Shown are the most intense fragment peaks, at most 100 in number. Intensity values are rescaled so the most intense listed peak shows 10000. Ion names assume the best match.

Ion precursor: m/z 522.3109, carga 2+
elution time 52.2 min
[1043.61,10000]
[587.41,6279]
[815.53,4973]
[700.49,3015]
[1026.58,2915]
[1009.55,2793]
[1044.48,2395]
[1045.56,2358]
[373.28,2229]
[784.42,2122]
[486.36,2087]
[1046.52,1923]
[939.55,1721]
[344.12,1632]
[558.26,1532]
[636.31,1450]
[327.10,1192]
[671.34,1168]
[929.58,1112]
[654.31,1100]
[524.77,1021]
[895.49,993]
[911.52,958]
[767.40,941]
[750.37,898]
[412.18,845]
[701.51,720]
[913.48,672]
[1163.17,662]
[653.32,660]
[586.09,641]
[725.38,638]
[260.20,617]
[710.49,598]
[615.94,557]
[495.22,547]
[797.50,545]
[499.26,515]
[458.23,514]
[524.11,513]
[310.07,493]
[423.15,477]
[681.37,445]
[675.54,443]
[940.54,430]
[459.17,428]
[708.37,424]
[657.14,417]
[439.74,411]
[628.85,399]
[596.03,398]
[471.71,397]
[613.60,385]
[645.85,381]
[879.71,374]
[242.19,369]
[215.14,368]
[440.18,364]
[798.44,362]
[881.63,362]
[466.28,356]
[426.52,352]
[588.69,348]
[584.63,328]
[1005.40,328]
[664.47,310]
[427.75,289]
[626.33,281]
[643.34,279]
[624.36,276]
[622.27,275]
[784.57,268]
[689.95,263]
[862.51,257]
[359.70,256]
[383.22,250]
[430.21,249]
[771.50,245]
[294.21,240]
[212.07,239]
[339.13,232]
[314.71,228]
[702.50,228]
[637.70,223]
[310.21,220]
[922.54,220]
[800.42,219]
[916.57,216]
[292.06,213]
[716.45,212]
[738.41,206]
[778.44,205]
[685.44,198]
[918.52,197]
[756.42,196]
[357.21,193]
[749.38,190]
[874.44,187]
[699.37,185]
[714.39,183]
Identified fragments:
y2: 260.20
y3: 373.28
y4: 486.36
y5: 587.41
y5^2: 294.21
y6: 700.49
y7: 815.53
y8: 929.58
b3: 344.12
b5: 558.26
b6: 671.34
b7: 784.42
y2-H2O: 242.19
y7-H2O: 797.50
b2-NH3: 212.07
b3-NH3: 327.10
b4-NH3: 440.18
b6-H2O: 653.32
b6-NH3: 654.31
b7-NH3: 767.40
b8-NH3: 895.49
a6: 643.34
a7: 756.42
precursor: 1043.61
y6 M+1: 701.51
y6 M+2: 702.50
Assignment: NNDITLLKL
ID confidence: 99%
Other possibilities: none in contention
Modified residues: none
Molecular formula: C46H82N12O15
Calculated monoisotopic mass: 1042.6023 Da
Share of listed intensity explained: 52%
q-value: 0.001
Neutral mass: 1042.607 Da

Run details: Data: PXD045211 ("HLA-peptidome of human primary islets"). Species of origin: Homo sapiens. The sample: material: pancreatic islets; clinical group: non-diabetic donor; treatment: none (untreated); extract: HLA class I-bound peptides (W6/32 immunoprecipitation). No enzymatic digestion preceded the measurement of these peptides. Note that the instrument was timsTOF SCP.